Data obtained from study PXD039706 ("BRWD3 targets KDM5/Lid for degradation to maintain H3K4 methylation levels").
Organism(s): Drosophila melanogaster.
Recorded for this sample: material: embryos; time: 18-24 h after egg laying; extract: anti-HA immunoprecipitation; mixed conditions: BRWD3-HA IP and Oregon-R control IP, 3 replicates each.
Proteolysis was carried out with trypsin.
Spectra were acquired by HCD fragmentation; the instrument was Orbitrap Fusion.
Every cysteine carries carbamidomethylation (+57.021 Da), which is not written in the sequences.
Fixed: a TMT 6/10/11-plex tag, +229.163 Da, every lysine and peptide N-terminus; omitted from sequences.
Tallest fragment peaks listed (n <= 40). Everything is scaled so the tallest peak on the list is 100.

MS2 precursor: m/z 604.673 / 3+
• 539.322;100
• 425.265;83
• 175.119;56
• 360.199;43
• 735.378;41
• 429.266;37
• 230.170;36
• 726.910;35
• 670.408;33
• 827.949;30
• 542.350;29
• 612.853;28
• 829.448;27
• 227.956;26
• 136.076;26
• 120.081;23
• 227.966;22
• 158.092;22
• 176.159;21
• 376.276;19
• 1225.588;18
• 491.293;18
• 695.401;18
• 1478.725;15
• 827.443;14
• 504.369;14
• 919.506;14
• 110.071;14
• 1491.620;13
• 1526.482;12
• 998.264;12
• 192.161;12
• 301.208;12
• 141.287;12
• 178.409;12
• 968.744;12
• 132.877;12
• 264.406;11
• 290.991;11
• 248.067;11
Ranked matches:
1. KFDLDFLDNAR - very strong, 99%
PTMs: only the fixed ones
Molecular formula: C77[13C]8H132N18[15N]2O23
Monoisotopic mass: 1810.9983 Da
Share of listed intensity explained: 48%
Bond coverage: 6 of 10
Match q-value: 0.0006
Taxon: Drosophila melanogaster
Neutral mass: 1810.997 Da
Stretches of unproven order: F2-D3, L4-D5, L7-D8, N9-A10
Matched peaks: {"b(5)++": 539.322, "b(3)++": 425.265, "y(1)": 175.119, "y(3)": 360.199, "y(6)": 735.378, "cleaved tag": 230.170, "b(8)++": 726.910, "b(6)++": 612.853, "immonium F": 120.081, "y(1)-NH3": 158.092, "y(10)": 1225.588}